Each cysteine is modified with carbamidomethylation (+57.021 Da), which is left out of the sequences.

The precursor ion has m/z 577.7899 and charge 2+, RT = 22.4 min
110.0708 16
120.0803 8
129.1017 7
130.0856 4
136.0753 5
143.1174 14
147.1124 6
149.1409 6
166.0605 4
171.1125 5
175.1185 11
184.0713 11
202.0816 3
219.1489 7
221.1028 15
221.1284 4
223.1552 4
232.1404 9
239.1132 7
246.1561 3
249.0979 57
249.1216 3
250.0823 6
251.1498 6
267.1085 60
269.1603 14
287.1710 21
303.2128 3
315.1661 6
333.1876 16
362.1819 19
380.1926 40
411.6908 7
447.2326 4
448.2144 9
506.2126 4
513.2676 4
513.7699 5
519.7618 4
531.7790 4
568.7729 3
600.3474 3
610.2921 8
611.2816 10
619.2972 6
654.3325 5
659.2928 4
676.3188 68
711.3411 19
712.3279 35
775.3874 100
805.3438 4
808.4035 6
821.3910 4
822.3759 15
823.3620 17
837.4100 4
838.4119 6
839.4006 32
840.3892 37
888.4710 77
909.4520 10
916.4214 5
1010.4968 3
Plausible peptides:
  EHIVGLNCGR - 0.99
PTMs: only the fixed ones; Monoisotopic mass: 1153.5662 Da; Error: -0.8 ppm; Intensity explained: 56%; Backbone bonds with an ion: 8 of 9; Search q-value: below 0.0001; Organism: Flavobacterium johnsoniae; Neutral mass: 1153.565 Da; Stretches of unproven order: N7-C8
Assigned peaks:
imm H	110.0708
int(GL-CO)	143.1174
int(GL)	171.1125
y1	175.1185
int(HI-CO)	223.1552
y2	232.1404
a2	239.1132
b2-H2O	249.0979
int(HI)	251.1498
b2	267.1085
b3-H2O	362.1819
b3	380.1926
y4	506.2126
y9++	513.2676
y9++ iso1	513.7699
y5	619.2972
y6-NH3	659.2928
y6	676.3188
y7	775.3874
y8	888.4710

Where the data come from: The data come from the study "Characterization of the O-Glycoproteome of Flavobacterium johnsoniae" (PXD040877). This one is from Flavobacterium johnsoniae UW101. Sample details: strain: UW101; extract: SDS-PAGE gel bands, trypsin digest. Protein cleavage by trypsin. Instrument for these spectra: Orbitrap Fusion Lumos.